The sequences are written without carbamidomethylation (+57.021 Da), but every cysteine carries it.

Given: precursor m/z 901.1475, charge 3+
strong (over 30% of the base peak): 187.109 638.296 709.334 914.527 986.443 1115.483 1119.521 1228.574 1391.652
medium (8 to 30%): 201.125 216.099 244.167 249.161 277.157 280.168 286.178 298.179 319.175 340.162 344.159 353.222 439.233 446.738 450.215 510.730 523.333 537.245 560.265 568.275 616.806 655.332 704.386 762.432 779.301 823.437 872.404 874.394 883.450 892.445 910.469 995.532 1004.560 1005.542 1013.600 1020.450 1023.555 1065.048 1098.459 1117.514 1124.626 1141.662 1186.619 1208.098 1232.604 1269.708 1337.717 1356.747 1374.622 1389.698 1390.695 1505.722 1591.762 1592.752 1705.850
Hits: {"MFDQQEIQVLISGAQVPISLEDLK": "probable, 90%"}
Modified residues: none
Molecular formula: C120H197N29O39S
Error: +6.0 ppm
Share of listed intensity explained: 26%
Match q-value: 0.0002
Protein's organism: Homo sapiens
Stretches of unproven order: M1-E6, I7-Q8, G13-A14, P17-I18, S19-K24
Explained peaks: 216.099 [int(SGA)]; 280.168 [int(PIS-H2O)]; 298.179 [int(PIS)]; 344.159 [int(SGAQ)]; 655.332 [int(PISLED)]; 704.386 [y6]; 779.301 [b6]; 914.527 [y8]; 1013.600 [y9]; 1020.450 [b8]; 1119.521 [b9]; 1124.626 [y10-NH3]; 1141.662 [y10]; 1232.604 [b10]; 1269.708 [y12]; 1356.747 [y13]
Probably co-isolated: SVVPGGGAVEAALSIYLENYATSMGSR (3+), giving 187.109 [b2]; 286.178 [b3]; 319.175 [y3]; 450.215 [y4]; 537.245 [y5]; 638.296 [y6]; 709.334 [y7]; 872.404 [y8]; 986.443 [y9]; 1115.483 [y10]; 1228.574 [y11]

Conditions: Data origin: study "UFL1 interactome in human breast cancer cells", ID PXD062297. The sample was taken from Homo sapiens. Sample conditions: strain: MDA-MB-231; material: cells; genotype: stable expression of Flag-UFL1; treatment: MG132; anti-Flag pull-down of Flag-UFL1; time: 6 h MG132; extract: anti-Flag immunoprecipitate, in-gel tryptic digest. Proteolytic enzyme: trypsin. Mass spectrometer Q Exactive, fragmentation HCD.